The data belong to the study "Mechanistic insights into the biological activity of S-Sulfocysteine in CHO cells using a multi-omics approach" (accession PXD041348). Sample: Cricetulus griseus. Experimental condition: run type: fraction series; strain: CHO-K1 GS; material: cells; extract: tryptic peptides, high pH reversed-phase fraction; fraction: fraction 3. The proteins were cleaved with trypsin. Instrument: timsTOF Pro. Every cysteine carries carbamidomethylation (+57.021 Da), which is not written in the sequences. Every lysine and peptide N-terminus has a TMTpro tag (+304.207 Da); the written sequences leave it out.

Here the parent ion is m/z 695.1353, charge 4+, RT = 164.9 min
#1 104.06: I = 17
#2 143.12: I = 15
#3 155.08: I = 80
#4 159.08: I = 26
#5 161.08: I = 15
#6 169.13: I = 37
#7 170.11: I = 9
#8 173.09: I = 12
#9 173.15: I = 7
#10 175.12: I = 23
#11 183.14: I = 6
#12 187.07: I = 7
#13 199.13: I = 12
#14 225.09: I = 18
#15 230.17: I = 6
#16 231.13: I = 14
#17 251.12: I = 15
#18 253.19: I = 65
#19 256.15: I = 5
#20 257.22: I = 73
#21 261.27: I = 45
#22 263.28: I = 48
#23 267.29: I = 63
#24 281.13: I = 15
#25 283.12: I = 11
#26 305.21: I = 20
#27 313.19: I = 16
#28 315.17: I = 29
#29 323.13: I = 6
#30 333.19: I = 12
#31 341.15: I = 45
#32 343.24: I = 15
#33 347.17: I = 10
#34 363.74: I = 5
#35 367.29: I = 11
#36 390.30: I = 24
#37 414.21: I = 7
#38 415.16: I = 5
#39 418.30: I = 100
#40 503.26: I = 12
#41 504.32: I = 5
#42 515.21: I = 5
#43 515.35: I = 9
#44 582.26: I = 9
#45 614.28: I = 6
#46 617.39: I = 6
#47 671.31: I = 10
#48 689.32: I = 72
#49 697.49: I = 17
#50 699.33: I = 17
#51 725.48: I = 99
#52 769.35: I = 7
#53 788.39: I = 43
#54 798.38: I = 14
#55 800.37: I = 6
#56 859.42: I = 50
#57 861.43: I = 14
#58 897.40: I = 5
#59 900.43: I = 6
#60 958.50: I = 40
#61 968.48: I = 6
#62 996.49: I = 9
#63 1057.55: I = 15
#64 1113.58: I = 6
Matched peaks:
  175.12 y1
  347.17 y3
  390.30 a1
  418.30 b1
  503.26 y5
  504.32 internal PPLPV
  515.35 b2
  671.31 y7-H2O
  689.32 y7
  697.49 a4
  725.48 b4
  788.39 y8
  859.42 y9
  958.50 y10
  1057.55 y11
Sequences that fit:
#1 LPPLPVTPGMEGAGVVVAVGEGVGDR (confidence 0.90)
Formula: C117[13C]7H206N30[15N]2O37S; Theoretical neutral mass: 2776.5118 Da; Bonds covered: 11 of 25; Source protein: Synaptic vesicle membrane protein VAT-1 homolog (A0A8C2LCW7); Residues: 116-141